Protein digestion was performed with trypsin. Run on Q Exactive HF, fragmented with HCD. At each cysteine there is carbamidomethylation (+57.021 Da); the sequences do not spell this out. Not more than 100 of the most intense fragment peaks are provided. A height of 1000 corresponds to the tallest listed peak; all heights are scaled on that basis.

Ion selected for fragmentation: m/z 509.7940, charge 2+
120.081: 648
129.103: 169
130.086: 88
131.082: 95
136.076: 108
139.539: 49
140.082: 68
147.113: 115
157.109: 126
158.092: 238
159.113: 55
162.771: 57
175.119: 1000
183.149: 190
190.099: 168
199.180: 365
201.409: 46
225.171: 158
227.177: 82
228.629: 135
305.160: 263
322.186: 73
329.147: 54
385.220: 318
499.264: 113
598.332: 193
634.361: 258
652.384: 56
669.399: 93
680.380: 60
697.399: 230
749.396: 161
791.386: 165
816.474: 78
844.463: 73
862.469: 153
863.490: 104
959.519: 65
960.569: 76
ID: RIDNVVFR
Conf.: moderate, 70%
Lower-ranked matches: RLDNVVFR [very low, 30%]
Assigned peaks under the best match: y1 at 175.12 | imm(F) at 120.08 | b3 at 385.22 | y2-NH3 at 305.16 | y5 at 634.36 | y1-NH3 at 158.09 | b6 at 697.40 | b5 at 598.33 | y6 at 749.40 | y7 at 862.47 | y1-H2O at 157.11 | b4 at 499.26 | a6 at 669.40 | a7 at 816.47 | b7 at 844.46 | y2 at 322.19 | b6-NH3 at 680.38 | internal DNV at 329.15